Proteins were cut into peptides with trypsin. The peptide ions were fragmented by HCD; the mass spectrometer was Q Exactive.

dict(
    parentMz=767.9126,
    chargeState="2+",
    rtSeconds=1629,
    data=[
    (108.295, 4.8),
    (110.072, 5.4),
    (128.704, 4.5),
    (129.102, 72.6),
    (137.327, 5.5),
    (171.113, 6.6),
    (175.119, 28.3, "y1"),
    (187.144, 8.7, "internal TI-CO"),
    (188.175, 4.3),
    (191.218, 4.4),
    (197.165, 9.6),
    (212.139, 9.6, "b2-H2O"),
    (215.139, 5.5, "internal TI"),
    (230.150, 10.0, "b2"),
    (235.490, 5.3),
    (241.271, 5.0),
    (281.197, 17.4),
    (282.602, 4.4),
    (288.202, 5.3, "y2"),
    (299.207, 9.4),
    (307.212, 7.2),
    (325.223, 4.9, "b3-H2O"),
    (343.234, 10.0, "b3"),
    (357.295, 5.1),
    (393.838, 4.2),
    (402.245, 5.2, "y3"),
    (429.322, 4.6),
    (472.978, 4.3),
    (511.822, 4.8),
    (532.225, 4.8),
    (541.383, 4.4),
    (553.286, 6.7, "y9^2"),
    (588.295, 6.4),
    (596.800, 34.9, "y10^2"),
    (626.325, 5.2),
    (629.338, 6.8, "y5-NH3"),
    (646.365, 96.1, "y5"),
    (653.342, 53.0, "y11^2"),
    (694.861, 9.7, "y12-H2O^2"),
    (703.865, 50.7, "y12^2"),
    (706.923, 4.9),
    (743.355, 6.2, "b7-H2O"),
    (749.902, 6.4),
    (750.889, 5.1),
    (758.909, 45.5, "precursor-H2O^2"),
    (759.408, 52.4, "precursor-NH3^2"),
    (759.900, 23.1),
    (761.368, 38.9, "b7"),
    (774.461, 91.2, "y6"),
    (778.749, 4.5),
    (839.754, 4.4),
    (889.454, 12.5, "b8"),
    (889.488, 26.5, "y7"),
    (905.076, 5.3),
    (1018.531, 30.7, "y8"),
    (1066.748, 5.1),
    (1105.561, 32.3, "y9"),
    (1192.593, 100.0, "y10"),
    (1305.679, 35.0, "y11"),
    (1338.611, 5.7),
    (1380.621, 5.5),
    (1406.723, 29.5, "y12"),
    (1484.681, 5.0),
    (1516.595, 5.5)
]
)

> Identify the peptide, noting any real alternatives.
KTISSEDKPFNLR
Confidence in the match: near certain
Close rivals: none in contention